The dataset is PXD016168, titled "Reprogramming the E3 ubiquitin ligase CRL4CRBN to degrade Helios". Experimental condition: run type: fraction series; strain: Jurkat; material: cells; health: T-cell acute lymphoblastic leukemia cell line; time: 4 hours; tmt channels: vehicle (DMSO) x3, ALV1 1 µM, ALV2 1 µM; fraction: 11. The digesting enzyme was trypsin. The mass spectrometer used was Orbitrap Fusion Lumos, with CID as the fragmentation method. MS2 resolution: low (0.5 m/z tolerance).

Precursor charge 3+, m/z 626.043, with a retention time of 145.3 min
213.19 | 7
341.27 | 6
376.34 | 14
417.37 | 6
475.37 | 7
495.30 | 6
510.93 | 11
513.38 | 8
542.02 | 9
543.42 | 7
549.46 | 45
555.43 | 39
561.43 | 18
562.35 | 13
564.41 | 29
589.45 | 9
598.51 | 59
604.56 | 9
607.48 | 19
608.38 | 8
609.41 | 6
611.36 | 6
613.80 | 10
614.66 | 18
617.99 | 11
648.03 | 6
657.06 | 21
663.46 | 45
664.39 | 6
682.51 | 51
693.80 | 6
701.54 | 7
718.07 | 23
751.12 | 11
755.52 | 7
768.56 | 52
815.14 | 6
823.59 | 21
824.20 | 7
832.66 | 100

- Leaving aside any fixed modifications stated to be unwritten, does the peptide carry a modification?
  Yes, this peptide has a TMT 6/10/11-plex tag on K9.

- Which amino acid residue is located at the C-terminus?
  R = arginine.

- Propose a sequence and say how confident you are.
  LVQTAELTK(+229.16)VFEIR - 0.99

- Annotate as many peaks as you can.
  213.19 -> b(2); 341.27 -> b(3); 417.37 -> y(3); 495.30 -> b(5)-H2O; 510.93 -> y(6)++; 513.38 -> b(5); 555.43 -> y(12)+++; 561.43 -> y(7)++; 564.41 -> y(4); 598.51 -> b(9)-H2O++; 607.48 -> b(9)++; 617.99 -> y(8)++; 648.03 -> b(10)-H2O++; 657.06 -> b(10)++; 663.46 -> y(5); 664.39 -> y(5) isotope; 682.51 -> y(9)++; 718.07 -> y(10)++; 755.52 -> b(7); 768.56 -> y(11)++; 823.59 -> y(12)-H2O++; 832.66 -> y(12)++

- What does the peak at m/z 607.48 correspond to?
  You are looking at b(9)++ at m/z 607.48, which corresponds to the first 9 residues (LVQTAELTK), charge 2+.

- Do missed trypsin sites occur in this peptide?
  1 missed: after K9.

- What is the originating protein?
  Glia maturation factor beta (GMFB, P60983), residues 111 to 124 (not unique: other genes encoding it, 1).

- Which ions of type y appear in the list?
  y3, y4, y5, y6, y7, y8, y9, y10, y11 and y12.